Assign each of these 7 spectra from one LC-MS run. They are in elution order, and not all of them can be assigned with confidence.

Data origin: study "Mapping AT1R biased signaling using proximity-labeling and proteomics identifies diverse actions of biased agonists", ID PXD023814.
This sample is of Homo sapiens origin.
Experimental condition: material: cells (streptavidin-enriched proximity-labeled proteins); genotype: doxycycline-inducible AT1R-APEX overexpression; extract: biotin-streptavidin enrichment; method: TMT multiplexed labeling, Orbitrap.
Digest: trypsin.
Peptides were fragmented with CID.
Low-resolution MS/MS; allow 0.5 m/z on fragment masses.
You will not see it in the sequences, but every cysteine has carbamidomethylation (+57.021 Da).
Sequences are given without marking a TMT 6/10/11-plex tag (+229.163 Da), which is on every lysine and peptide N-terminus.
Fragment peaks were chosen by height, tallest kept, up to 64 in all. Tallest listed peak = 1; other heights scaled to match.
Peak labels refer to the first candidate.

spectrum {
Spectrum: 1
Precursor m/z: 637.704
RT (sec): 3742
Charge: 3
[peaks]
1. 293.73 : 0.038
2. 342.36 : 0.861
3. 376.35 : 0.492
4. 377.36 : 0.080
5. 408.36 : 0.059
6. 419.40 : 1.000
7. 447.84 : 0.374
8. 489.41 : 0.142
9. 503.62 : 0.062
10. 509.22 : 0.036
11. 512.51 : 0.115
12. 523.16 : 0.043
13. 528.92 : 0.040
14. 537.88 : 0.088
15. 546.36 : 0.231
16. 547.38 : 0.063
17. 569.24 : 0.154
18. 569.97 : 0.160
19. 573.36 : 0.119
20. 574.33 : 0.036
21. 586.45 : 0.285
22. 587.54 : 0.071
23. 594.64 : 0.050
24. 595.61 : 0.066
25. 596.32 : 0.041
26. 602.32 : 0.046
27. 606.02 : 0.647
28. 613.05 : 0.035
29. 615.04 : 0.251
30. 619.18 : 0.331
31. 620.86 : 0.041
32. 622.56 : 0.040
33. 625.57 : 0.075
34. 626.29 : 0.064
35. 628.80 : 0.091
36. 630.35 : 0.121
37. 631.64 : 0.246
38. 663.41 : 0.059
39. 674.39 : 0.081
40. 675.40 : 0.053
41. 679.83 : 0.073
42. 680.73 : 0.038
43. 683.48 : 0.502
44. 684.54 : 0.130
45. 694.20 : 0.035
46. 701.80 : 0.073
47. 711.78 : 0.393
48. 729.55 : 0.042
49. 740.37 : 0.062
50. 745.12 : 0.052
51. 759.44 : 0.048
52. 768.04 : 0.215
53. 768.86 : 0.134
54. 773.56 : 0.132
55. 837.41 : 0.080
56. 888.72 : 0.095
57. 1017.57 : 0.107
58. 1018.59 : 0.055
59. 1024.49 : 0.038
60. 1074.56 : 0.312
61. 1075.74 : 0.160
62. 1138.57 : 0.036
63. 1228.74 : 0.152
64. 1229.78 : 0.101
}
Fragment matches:
376.35 y1
489.41 y2
586.45 y3
293.73 y3++
683.48 y4
342.36 y4++
419.40 y6++
447.84 y7++
512.51 y8++
1138.57 y9
569.97 y9++
573.36 b3
773.56 b5
1017.57 b7
509.22 b7++
1074.56 b8
537.88 b8++
1228.74 b10
615.04 b10++
663.41 b11++
711.78 b12++
528.92 b8-H2O++
606.02 b10-H2O++
759.44 b13-H2O++
631.64 prec-H2O+++
377.36 y1 isotope
574.33 b3 isotope
587.54 y3 isotope
684.54 y4 isotope
1018.59 b7 isotope
1075.74 b8 isotope
1229.78 b10 isotope
First choice: MLVSLDEGPGPPIK
Posterior probability: 0.99
Other candidates: -
Theoretical neutral mass: 1910.0953 Da | Observed mass: 1910.090 Da | Peptide ends: one end was not made by the enzyme

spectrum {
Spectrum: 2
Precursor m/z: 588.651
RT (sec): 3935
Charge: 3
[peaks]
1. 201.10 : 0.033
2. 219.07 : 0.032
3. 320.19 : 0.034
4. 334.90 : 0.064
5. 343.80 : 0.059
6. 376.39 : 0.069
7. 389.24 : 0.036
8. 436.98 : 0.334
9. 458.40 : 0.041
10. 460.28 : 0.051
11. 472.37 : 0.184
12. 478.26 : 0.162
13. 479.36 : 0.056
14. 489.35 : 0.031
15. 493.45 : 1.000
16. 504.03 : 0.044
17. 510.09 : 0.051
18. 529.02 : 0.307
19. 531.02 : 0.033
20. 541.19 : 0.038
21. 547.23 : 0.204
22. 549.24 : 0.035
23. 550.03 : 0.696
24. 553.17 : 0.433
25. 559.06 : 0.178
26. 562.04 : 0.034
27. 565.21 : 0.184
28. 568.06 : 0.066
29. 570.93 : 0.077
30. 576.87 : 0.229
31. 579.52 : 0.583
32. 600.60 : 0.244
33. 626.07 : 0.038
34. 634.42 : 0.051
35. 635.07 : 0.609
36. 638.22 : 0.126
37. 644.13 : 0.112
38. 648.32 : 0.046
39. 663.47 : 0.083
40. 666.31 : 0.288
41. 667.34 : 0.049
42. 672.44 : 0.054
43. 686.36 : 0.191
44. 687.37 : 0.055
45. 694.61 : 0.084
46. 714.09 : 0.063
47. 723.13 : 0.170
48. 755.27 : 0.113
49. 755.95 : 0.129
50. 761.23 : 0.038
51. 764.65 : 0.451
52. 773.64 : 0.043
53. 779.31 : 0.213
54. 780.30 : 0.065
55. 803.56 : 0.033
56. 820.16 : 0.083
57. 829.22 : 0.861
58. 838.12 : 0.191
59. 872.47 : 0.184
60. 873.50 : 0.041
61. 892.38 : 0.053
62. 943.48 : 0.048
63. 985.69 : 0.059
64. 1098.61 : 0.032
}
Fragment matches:
219.07 y2
320.19 y3
478.26 y5
565.21 y6
666.31 y7
779.31 y8
892.38 y9
686.36 b4
872.47 b5
985.69 b6
493.45 b6++
1098.61 b7
550.03 b7++
600.60 b8++
644.13 b9++
672.44 b10++
723.13 b11++
773.64 b12++
838.12 b13++
201.10 y2-H2O
460.28 y5-H2O
547.23 y6-H2O
635.07 b9-H2O++
663.47 b10-H2O++
764.65 b12-H2O++
829.22 b13-H2O++
479.36 y5 isotope
667.34 y7 isotope
687.37 b4 isotope
780.30 y8 isotope
873.50 b5 isotope
First choice: INTQWLLTSGTTEA
Posterior probability: 0.90
Other candidates: -
Theoretical neutral mass: 1762.9304 Da | Protein: Streptavidin (P22629) | Observed mass: 1762.931 Da | Peptide ends: one end was not made by the enzyme

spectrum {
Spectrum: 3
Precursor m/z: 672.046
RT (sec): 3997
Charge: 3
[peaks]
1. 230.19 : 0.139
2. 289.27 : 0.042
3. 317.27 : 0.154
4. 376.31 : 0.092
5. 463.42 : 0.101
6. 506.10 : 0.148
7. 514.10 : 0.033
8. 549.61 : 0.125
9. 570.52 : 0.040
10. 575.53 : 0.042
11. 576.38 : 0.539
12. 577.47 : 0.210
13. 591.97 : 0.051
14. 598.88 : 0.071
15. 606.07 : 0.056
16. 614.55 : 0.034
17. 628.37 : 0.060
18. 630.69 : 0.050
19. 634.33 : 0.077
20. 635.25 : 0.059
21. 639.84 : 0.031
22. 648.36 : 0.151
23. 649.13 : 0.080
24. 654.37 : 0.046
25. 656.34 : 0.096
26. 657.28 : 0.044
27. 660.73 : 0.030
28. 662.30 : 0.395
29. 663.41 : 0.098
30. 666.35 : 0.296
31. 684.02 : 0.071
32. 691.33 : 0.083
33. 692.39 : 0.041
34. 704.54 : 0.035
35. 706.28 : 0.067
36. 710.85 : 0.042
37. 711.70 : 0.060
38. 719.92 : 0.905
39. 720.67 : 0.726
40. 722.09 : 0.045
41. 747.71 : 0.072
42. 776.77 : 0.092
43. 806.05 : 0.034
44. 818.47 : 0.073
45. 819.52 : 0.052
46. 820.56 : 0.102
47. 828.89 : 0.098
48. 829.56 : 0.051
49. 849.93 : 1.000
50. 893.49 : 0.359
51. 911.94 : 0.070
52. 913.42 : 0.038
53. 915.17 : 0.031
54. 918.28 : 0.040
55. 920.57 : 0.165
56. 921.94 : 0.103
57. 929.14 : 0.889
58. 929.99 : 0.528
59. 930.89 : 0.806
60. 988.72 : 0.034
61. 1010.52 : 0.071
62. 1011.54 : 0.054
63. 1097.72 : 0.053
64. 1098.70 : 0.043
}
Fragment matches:
376.31 y1
463.42 y2
576.38 y3
1010.52 y7
506.10 y7++
1097.72 y8
549.61 y8++
598.88 y9++
634.33 y10++
684.02 y11++
849.93 y14++
317.27 b1
648.36 b4
818.47 b6
719.92 b12++
776.77 b13++
710.85 b12-H2O++
289.27 a1
666.35 prec-H2O+++
577.47 y3 isotope
1011.54 y7 isotope
1098.70 y8 isotope
First choice: SPFSVAVSPSLDLSK and a sodium ion in place of a proton (+21.982 Da), position not fixed by the fragments
Posterior probability: 0.90
Other candidates: -
Protein: Filamin-A (FLNA, P21333) | Observed mass: 2013.116 Da

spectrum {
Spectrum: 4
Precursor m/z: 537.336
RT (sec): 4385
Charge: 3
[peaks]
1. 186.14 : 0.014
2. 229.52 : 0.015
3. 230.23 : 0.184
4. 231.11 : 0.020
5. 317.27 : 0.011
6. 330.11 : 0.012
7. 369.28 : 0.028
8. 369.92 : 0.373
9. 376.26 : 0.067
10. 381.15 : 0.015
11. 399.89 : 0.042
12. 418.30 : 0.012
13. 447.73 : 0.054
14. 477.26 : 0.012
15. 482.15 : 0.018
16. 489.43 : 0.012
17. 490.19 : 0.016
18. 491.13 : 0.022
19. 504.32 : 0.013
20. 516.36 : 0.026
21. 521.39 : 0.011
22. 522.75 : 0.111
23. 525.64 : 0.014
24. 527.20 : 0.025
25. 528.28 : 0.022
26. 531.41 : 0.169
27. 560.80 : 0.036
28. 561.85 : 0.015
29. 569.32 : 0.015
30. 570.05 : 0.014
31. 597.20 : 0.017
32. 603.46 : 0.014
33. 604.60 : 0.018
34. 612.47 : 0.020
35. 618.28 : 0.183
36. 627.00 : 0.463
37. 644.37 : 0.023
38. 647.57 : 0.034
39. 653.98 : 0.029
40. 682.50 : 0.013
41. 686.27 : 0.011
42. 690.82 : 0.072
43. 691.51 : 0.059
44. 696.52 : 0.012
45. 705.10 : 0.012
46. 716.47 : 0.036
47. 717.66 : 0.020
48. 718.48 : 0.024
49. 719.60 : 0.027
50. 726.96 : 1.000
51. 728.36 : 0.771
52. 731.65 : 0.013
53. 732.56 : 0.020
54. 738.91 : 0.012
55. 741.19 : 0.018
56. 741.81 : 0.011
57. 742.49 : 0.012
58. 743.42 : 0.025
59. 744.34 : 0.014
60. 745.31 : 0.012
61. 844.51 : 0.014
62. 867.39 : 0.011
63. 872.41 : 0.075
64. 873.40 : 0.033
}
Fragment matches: none made
First choice: no reliable match
Observed mass: 1608.986 Da

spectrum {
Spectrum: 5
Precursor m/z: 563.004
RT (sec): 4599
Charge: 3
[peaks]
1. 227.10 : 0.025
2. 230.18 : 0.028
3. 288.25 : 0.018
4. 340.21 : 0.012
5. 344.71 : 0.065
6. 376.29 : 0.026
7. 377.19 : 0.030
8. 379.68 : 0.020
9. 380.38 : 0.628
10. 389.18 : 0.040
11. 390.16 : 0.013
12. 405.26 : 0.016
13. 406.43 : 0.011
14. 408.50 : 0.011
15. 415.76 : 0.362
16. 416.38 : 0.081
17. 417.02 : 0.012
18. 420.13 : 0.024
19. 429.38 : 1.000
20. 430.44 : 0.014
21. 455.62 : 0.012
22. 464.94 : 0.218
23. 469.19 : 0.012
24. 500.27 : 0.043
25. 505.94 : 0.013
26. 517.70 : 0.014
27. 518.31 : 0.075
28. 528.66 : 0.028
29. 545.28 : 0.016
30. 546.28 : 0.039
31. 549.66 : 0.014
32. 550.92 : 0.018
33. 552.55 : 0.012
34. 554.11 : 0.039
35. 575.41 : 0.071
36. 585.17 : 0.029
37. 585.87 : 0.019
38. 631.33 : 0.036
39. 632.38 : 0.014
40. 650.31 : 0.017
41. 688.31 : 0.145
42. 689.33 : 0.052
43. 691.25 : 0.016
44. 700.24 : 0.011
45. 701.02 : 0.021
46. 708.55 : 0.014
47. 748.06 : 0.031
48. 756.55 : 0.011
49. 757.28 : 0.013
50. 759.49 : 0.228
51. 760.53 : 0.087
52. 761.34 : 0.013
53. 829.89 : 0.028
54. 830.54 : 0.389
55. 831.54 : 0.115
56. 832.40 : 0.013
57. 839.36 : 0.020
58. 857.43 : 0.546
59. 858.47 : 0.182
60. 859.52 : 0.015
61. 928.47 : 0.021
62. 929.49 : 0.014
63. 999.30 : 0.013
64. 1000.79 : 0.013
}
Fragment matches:
389.18 y3
518.31 y4
631.33 y5
857.43 y7
429.38 y7++
928.47 y8
464.94 y8++
575.41 b3
688.31 b4
759.49 b5
830.54 b6
415.76 b6++
748.06 b12-H2O++
380.38 b5++ or y6++
390.16 y3 isotope
632.38 y5 isotope
689.33 b4 isotope
760.53 b5 isotope
831.54 b6 isotope
858.47 y7 isotope
929.49 y8 isotope
First choice: VVFIAAPELETLR
Posterior probability: 0.99
Other candidates: -
Theoretical neutral mass: 1685.9919 Da | Protein: Protein PALS2 (PALS2, Q9NZW5) | Observed mass: 1685.990 Da | Peptide ends: one end was not made by the enzyme

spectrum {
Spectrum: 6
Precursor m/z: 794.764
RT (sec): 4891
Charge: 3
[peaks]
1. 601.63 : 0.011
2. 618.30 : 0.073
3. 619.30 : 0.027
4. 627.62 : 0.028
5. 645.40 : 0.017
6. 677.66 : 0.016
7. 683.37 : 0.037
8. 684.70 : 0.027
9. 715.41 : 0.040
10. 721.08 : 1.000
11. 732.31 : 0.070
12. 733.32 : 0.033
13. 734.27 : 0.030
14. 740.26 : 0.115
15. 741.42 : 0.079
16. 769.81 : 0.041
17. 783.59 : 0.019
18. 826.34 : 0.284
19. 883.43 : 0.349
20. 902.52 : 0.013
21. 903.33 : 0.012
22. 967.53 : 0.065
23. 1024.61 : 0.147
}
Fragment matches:
618.30 y6
732.31 y7
902.52 y9
627.62 b8++
826.34 b12++
883.43 b13++
715.41 y7-NH3
619.30 y6 isotope
733.32 y7 isotope
First choice: FQEHLQLQNLGINPANIGF
Posterior probability: 0.90
Other candidates: -
Theoretical neutral mass: 2381.2695 Da | Protein: Clathrin heavy chain 1 (CLTC, Q00610) | Observed mass: 2381.270 Da | Peptide ends: one end was not made by the enzyme

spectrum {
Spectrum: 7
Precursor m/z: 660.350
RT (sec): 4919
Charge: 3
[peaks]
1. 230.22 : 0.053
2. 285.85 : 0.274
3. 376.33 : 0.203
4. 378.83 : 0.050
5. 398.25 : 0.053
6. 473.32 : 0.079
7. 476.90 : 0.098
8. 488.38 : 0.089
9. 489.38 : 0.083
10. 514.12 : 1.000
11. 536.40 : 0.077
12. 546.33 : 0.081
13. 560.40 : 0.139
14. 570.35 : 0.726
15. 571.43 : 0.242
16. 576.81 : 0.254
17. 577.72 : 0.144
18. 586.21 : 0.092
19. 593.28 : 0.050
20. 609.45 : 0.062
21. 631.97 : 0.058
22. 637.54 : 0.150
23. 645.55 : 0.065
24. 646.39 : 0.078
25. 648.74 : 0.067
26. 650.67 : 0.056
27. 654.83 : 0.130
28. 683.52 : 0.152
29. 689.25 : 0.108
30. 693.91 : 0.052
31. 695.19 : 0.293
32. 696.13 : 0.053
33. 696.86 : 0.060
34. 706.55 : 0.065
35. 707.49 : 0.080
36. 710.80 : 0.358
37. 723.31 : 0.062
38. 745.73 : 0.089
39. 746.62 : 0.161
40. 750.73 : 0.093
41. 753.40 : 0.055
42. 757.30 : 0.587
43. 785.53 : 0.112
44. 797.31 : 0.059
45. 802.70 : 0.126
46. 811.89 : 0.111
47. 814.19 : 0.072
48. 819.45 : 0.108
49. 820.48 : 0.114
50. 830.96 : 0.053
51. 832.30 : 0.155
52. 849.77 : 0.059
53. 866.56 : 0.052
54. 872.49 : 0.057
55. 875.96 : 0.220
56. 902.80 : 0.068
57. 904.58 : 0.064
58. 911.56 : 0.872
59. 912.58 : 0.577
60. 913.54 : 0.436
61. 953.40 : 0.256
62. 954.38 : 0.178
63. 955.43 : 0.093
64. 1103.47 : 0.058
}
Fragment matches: none made
First choice: no confident match
Observed mass: 1978.028 Da